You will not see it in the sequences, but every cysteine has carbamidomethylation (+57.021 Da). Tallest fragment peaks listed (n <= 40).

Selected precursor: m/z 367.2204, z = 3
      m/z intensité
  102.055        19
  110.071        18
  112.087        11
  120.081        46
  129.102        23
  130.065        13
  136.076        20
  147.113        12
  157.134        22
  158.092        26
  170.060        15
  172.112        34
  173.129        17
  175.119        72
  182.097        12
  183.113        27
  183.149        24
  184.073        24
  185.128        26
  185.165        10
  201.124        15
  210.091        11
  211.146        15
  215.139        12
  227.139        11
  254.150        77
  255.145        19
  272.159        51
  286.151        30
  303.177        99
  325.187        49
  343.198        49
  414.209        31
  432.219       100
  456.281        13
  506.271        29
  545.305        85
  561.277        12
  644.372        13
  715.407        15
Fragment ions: 175.119 = y1 +R | 303.177 = y2 +Q | 432.219 = y3 +E | 545.305 = y4 +L | 644.372 = y5 +V | 715.407 = y6 +A | 201.124 = b2 +LS | 272.159 = b3 +A | 456.281 = b5 +LA | 158.092 = y1-NH3 | 286.151 = y2-NH3 | 414.209 = y3-H2O | 183.113 = b2-H2O | 254.150 = b3-H2O | 173.129 = a2 | 157.134 = int(AL-CO) | 185.128 = int(AL) | 343.198 = int(SALA) | 102.055 = imm E | 112.087 = imm R-NH3
Possible peptides:
#1 LSALAVLEQR (confidence 99%)
Precursor mass error: -0.3 ppm; Explained intensity: 66%; Bond coverage: 8 of 9; Protein match: Probable electron transfer flavoprotein subunit alpha (NCU08004, Q7RVY2); Protein positions: 34-43; Species: Neurospora crassa; Peptide ends: one end was not made by the enzyme; Order not shown by the fragments: L1-S2

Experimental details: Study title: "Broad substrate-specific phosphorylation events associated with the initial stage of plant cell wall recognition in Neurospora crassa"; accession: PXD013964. Sample organism: Neurospora crassa. Sample details: strain: FGSC 2489; genotype: wild type; medium: Vogel's salts, pre-grown on 2% sucrose; treatment: glucomannodextrins; dose: 2 mM; time: 2 minute. Enzyme used for proteolysis: trypsin. Instrument = Q Exactive.